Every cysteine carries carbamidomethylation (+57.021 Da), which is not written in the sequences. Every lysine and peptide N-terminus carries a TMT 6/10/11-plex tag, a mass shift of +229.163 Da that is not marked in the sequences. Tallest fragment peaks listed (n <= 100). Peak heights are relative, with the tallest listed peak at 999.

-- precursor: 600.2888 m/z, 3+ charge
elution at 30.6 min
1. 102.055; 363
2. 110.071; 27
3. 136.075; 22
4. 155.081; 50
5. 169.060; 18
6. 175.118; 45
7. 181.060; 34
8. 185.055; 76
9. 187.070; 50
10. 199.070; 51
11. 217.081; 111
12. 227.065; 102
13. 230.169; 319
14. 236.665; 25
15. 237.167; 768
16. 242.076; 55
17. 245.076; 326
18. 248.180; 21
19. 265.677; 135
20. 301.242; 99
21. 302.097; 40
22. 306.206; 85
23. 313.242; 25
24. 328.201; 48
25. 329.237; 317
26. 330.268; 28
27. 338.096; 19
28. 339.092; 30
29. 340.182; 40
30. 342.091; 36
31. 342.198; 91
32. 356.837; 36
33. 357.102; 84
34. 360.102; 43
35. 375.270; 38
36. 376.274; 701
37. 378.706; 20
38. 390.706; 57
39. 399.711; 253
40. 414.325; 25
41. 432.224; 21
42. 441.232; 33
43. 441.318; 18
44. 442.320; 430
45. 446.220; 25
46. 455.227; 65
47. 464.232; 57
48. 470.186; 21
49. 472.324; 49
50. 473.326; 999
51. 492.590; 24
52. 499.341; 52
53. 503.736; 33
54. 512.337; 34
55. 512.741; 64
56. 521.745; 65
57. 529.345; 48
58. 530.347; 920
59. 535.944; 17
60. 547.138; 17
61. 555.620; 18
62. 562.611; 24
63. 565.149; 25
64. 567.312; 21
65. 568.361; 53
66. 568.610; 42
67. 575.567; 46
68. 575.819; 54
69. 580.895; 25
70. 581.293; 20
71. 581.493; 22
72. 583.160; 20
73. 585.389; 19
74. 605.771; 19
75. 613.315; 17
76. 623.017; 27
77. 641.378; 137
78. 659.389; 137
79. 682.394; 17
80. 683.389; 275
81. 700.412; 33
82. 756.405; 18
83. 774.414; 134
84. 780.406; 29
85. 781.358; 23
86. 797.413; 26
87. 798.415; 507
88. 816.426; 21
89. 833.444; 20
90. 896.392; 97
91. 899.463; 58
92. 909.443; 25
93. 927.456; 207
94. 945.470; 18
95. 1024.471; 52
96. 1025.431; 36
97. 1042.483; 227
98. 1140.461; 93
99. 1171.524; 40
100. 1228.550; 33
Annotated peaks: 376.274 (y(1)), 473.326 (y(2)), 237.167 (y(2)++), 530.347 (y(3)), 265.677 (y(3)++), 659.389 (y(4)), 774.414 (y(5)), 329.237 (b(1)), 442.320 (b(2)), 499.341 (b(3)), 781.358 (b(5)), 896.392 (b(6)), 1025.431 (b(7)), 1140.461 (b(8)), 512.337 (y(3)-H2O), 641.378 (y(4)-H2O), 756.405 (y(5)-H2O), 378.706 (y(5)-H2O++), 568.361 (b(4)-H3PO4), 683.389 (b(5)-H3PO4), 798.415 (b(6)-H3PO4), 927.456 (b(7)-H3PO4), 1042.483 (b(8)-H3PO4), 1171.524 (b(9)-H3PO4), 1228.550 (b(10)-H3PO4), 301.242 (a(1)), 414.325 (a(2)), 155.081 (internal-GP), 169.060 (internal-EG-H2O), 187.070 (internal-EG), 217.081 (internal-DE-CO), 227.065 (internal-DE-H2O), 245.076 (internal-DE), 302.097 (internal-DEG), 342.091 (internal-DDE-H2O), 360.102 (internal-DDE), 102.055 (Imm-E), 230.169 (whole tag)
Possible identities:
1. VLGS[Phospho]DDEDEGPK (very strong)
PTMs: phosphorylation on S4 | Theoretical neutral mass: 1797.8439 Da | Share of listed intensity explained: 77% | From protein: Protein IWS1 homolog isoform X1 (iws1, A0A8M1RRH3) | Protein positions: 181-192 | Taxon: Danio rerio | Precursor neutral mass: 1797.845 Da

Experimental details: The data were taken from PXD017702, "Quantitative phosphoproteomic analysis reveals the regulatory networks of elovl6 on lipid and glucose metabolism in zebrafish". Derived from Danio rerio. The study asks how loss of the fatty acid elongase elovl6 rewires lipid and glucose metabolism in zebrafish liver. Livers of wild-type and elovl6 knockout fish (three fish pooled per sample, three samples per genotype) were analysed by transcriptomics, TMT proteomics and TMT phosphoproteomics. These runs are high-pH fractions of one TMT-labelled, phosphopeptide-enriched pool holding both genotypes. Conditions of this sample: material: liver; extract: IMAC phosphopeptide enrichment; tmt mix: wild type and elovl6 knockout livers. Proteolysis: trypsin. Instrument: Q Exactive Plus; fragmentation: HCD.